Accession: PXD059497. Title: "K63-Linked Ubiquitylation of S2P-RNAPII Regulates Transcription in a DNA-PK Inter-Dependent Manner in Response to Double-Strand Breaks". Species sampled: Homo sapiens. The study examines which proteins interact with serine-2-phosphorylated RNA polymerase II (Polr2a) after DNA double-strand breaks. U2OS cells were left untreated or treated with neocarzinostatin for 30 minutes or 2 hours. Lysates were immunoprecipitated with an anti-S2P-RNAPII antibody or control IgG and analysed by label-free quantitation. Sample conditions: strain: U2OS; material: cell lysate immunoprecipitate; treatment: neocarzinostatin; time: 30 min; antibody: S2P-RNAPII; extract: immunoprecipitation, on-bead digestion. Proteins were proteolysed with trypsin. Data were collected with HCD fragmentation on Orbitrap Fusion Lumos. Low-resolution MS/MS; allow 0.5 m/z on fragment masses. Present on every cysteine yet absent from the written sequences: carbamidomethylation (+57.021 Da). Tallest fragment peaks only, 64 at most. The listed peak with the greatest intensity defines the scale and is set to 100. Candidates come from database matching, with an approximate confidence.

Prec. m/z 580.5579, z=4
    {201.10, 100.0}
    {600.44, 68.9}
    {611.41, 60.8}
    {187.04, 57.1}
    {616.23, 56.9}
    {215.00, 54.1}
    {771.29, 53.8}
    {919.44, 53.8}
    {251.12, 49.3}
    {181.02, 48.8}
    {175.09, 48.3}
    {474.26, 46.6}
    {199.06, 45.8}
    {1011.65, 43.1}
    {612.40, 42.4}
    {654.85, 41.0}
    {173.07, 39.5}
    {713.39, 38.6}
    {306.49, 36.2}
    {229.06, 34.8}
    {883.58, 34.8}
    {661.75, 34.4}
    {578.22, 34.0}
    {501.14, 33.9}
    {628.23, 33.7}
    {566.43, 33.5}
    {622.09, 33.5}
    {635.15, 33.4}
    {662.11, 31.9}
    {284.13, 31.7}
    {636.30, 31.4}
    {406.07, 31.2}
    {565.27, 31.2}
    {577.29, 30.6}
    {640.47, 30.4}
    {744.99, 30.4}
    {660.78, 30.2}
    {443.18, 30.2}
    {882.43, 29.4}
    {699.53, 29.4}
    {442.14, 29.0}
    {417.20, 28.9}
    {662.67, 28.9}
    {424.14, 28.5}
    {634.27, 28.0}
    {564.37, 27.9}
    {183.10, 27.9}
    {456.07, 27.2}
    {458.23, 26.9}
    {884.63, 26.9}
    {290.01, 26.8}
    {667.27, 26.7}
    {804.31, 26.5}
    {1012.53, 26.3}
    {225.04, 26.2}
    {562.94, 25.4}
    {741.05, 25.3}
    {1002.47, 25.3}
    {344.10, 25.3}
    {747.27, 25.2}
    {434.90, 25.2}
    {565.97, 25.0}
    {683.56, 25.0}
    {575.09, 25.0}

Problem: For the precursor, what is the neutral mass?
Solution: 2318.202 Da, the result of (m/z minus 1.00728) times 4.

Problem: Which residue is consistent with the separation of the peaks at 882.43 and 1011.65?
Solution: With a residue mass of 129.04, glutamate (E) matches the gap of 129.22.

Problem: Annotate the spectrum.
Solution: 175.09 is y1 +R; 474.26 is y4 +SVL; 611.41 is y5 +H; 882.43 is y8 +SAI; 1011.65 is y9 +E; 562.94 is y10²⁺ +I; 661.75 is y12²⁺ +PT; 741.05 is y19³⁺; 229.06 is b2 +VE; 747.27 is b6; 628.23 is b5-H2O; 201.10 is a2; 654.85 is b11²⁺ or y17³⁺; 1012.53 is y9 iso1

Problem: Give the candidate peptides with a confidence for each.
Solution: VEECKTHLPTIESAIHSVLR [firm]

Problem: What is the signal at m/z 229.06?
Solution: m/z 229.06 represents b2, namely the first 2 residues (VE), charge 1+.

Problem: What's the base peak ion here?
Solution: m/z 201.10 is due to a2, that is, the first 2 residues (VE), charge 1+, minus CO.